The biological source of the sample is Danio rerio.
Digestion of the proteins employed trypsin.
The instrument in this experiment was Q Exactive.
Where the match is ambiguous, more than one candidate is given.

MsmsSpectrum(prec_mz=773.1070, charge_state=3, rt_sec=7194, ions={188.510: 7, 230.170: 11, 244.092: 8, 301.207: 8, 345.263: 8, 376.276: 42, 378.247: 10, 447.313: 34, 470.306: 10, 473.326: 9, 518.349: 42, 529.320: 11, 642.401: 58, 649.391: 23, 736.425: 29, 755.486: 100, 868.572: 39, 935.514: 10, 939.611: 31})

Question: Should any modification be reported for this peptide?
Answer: Yes, the peptide carries a TMT 6/10/11-plex tag on the N-terminus and a TMT 6/10/11-plex tag on K18.

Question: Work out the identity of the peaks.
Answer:
y1: 376.276
y2: 447.313
y3: 518.349
y4: 649.391
y5: 736.425
y7: 935.514
b1: 301.207
b3: 529.320
b4: 642.401
b5: 755.486
b6: 868.572
b7: 939.611
internal NE: 244.092
cleaved tag: 230.170

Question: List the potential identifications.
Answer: [TMT6plex]-AVELLLASNEIAQSMAAK[TMT6plex]
Confidence: 99%

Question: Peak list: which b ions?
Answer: b1, b3, b4, b5, b6 and b7.

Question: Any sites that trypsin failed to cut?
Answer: None present.

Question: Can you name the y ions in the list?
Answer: y1, y2, y3, y4, y5 and y7.

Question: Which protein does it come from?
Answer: 2-amino-3-ketobutyrate coenzyme A ligase, mitochondrial (gcat, Q6NWC4), residues 348 to 365.